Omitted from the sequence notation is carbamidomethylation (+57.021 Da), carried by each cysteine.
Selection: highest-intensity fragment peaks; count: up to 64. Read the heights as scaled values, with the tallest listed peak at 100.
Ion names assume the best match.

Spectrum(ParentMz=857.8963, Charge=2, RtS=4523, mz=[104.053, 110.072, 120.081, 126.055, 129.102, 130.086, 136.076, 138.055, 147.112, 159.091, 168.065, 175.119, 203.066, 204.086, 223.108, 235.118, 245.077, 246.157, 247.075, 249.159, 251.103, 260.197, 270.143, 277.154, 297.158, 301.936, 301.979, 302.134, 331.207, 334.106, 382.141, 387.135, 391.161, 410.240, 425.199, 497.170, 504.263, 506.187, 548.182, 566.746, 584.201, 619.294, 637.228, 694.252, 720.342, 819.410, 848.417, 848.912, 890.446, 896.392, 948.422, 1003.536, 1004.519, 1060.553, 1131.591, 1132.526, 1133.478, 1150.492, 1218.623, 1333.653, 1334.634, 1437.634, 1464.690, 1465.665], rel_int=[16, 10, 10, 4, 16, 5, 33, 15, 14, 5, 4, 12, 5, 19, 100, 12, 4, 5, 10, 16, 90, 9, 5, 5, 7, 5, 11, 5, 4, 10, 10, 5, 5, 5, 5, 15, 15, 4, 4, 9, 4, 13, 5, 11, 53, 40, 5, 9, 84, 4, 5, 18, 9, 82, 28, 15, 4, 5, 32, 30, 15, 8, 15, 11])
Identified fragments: y1 +K = 147.112; y2 +I = 260.197; y4 +DE = 504.263; y5 +D = 619.294; y6 +T = 720.342; y7 +V = 819.410; y8 +A = 890.446; y9 +L = 1003.536; y10 +G = 1060.553; y11 +A = 1131.591; y12 +S = 1218.623; y13 +D = 1333.653; y14 +M = 1464.690; b2 +SY = 251.103; b3 +M = 382.141; b4 +D = 497.170; b5 +S = 584.201; y1-H2O = 129.102; y1-NH3 = 130.086; b6-H2O = 637.228; b7-H2O = 694.252; a2 = 223.108; internal DS = 203.066; internal DE = 245.077; internal MD = 247.075; internal MDS = 334.106; imm(M) = 104.053; imm(Y) = 136.076
ID: SYMDSAGLAVTDDEIK
Confidence in the match: 0.99
Runners-up: none in contention
Formula: C72H115N17O29S
Monoisotopic mass: 1713.7767 Da
Mass error: +0.8 ppm
Explained intensity: 73%
Cleavages seen: 13 of 15
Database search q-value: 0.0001
Neutral mass: 1713.778 Da
Residues the ladder does not order: S1-Y2, D13-E14

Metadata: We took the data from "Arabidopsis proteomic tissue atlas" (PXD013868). Sample origin: Arabidopsis thaliana. Recorded for this sample: strain: Columbia-0; genotype: wild type. Digestion of the proteins employed trypsin. Data were collected with HCD fragmentation on Q Exactive HF.